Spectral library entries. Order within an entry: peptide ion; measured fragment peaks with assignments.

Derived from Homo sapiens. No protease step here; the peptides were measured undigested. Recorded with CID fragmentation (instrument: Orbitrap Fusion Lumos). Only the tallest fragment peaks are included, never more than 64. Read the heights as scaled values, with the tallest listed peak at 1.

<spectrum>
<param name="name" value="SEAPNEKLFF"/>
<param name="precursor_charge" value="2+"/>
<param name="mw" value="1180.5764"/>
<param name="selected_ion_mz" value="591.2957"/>
<mz>178.259 182.081 189.087 217.082 260.160 288.119 313.155 424.283 447.740 458.225 460.255 469.239 469.342 474.284 479.177 482.766 483.258 486.245 488.733 491.145 492.140 494.758 497.187 499.750 501.257 508.227 508.758 526.231 556.188 560.741 563.216 568.294 569.363 570.082 573.209 573.336 573.575 573.742 573.785 607.321 610.276 628.255 648.335 685.352 692.859 724.320 768.323 796.406 805.412 814.400 826.911 853.384 869.436 894.471 903.438 904.453 921.459 933.460 965.511 999.387 999.485 1000.473 1016.506 1034.539</mz>
<rel_int>0.524 0.074 0.060 0.208 0.074 0.146 0.292 0.185 0.239 0.030 0.116 0.083 0.029 0.060 0.068 0.031 0.535 0.032 0.029 0.067 0.559 0.343 0.241 0.222 0.038 0.116 0.607 0.090 0.048 0.033 0.038 0.075 0.031 0.065 0.066 0.055 0.033 0.032 0.118 0.061 0.034 0.035 0.063 0.241 0.035 0.067 0.034 0.037 0.063 0.103 0.032 0.062 0.580 0.682 0.069 0.030 0.034 0.035 0.370 0.030 0.075 0.063 1.000 0.031</rel_int>
<label>"" "" "a_2" "b_2" "" "b_3" "y_2" "" "y_7(2+)" "" "" "internal PNEK" "" "" "" "" "y_8(2+)" "" "" "" "" "" "" "b_9-H2O(2+)" "" "" "b_9(2+)" "" "" "" "" "" "" "" "" "" "" "" "" "" "" "b_6" "" "" "" "" "" "" "" "" "" "" "b_8" "y_7" "" "" "" "" "y_8" "" "b_9-NH3" "" "b_9" ""</label>
</spectrum>
Assignment confidence: confident, 99%